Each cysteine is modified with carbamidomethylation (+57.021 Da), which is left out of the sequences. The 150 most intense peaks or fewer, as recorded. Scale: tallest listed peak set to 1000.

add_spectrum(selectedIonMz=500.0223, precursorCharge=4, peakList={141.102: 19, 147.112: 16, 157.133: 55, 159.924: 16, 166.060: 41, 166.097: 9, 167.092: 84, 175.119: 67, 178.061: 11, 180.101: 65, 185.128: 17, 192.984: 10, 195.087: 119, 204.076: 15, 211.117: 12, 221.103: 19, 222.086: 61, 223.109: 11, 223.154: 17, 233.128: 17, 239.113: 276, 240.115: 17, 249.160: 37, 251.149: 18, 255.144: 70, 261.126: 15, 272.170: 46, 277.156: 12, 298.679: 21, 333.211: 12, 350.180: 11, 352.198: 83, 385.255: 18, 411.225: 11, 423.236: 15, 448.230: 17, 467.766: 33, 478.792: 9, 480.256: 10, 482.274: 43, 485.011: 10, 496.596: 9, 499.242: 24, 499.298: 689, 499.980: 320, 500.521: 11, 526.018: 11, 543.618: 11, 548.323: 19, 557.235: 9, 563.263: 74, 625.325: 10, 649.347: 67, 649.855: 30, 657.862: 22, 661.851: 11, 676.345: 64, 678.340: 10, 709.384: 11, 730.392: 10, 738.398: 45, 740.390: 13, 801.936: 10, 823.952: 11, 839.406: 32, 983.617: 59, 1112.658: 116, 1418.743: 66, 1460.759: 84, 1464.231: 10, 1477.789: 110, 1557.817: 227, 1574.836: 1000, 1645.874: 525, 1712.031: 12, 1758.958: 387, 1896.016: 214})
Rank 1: THLAPYSDELRQRLAAR - 0.99
Formula: C86H141N29O26; Calculated monoisotopic mass: 1996.0603 Da; Precursor error: -0.1 ppm; Cleavages seen: 9 of 16; Protein: Apolipoprotein A-I (APOA1, P02647); Residues: 185-201; Species: Homo sapiens; Observed mass: 1996.060 Da
Ions assigned: 157.13 (int(LA-CO)), 175.12 (y1), 185.13 (int(LA)), 211.12 (a2), 221.10 (b2-H2O), 223.15 (int(HL-CO)), 239.11 (b2), 240.12 (b2 13C), 251.15 (int(HL)), 352.20 (b3), 423.24 (b4), 548.32 (y9-NH3++), 649.35 (y11-NH3++), 649.86 (y11-NH3++ 13C), 657.86 (y11++), 730.39 (y12-H2O++), 983.62 (y8), 1112.66 (y9), 1460.76 (y12-NH3), 1477.79 (y12), 1557.82 (y13-NH3), 1574.84 (y13), 1645.87 (y14), 1758.96 (y15), 1896.02 (y16)

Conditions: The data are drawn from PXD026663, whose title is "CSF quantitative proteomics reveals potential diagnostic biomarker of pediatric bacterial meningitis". Biological source: Homo sapiens. The sample: material: cerebrospinal fluid. Digestion enzyme: trypsin. Measured on Q Exactive. Charge deconvolution was applied to those fragments whose charge was readable.